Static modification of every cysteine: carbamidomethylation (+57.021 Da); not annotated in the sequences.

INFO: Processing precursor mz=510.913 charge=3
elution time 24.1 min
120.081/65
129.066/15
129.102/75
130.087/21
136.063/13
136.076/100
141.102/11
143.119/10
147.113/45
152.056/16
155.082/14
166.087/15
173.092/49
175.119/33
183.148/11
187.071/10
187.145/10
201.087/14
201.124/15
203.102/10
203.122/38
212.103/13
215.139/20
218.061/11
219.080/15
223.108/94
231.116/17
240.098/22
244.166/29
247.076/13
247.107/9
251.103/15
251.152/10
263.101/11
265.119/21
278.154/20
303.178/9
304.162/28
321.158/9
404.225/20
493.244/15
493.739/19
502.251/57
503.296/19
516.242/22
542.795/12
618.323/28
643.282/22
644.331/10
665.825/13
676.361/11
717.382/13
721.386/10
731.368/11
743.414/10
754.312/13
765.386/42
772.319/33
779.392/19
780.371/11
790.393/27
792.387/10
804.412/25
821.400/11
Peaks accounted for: 175.12 -> y1 | 304.16 -> y2 | 516.24 -> y4 | 644.33 -> y5 | 542.80 -> y9++ | 665.83 -> y11++ | 201.09 -> b2 | 173.09 -> a2
Best candidate: AEDMVNQVKPDER
Match confidence: 0.90
Other possibilities: -
Modified residues: none
Theoretical neutral mass: 1529.7144 Da
Explained intensity: 13%
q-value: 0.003
Neutral mass: 1529.717 Da

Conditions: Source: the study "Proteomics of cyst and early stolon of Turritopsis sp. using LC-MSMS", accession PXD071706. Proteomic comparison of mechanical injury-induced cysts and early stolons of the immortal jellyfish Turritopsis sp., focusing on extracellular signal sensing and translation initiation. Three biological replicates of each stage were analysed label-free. Sample details: organism: Turritopsis sp; material: cyst; treatment: mechanical injury. Proteins were digested with trypsin. Spectra were recorded on LTQ Orbitrap using HCD fragmentation.